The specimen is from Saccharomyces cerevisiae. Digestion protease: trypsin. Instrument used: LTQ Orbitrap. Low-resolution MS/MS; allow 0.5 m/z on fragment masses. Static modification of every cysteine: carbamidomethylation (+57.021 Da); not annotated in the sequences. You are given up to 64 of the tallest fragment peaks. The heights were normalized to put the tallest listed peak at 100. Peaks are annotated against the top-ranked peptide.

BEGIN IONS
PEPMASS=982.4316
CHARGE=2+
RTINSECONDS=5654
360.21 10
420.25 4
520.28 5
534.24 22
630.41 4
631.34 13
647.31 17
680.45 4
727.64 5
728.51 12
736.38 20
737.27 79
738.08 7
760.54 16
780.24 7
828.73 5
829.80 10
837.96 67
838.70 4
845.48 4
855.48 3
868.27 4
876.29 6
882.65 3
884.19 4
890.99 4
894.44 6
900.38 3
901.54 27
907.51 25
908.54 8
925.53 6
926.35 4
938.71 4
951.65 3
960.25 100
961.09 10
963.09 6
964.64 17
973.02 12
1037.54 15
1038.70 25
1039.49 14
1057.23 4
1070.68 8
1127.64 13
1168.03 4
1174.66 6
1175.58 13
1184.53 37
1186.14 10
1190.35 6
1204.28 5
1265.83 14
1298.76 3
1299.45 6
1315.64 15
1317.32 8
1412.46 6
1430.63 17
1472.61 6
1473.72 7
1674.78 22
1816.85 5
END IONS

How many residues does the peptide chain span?
17 residues long.

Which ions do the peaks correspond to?
| m/z | ion |
|---|---|
| 420.25 | y4 |
| 534.24 | b4 or y5 |
| 630.41 | y6-NH3 |
| 631.34 | b5-H2O |
| 647.31 | y6 |
| 760.54 | y7 |
| 780.24 | b6 |
| 837.96 | y15 2+ |
| 876.29 | b8-H2O |
| 894.44 | b8 |
| 907.51 | y8 |
| 908.54 | y8 isotope |
| 1070.68 | y9 |
| 1127.64 | y10 |
| 1184.53 | y11 |
| 1298.76 | y12-NH3 |
| 1299.45 | b11-H2O |
| 1315.64 | y12 |
| 1430.63 | y13 or b12 |
| 1674.78 | y15 |
| 1816.85 | y16-H2O |

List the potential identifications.
ECPFDMGGYFIINGSEK
Confidence: very strong, 99%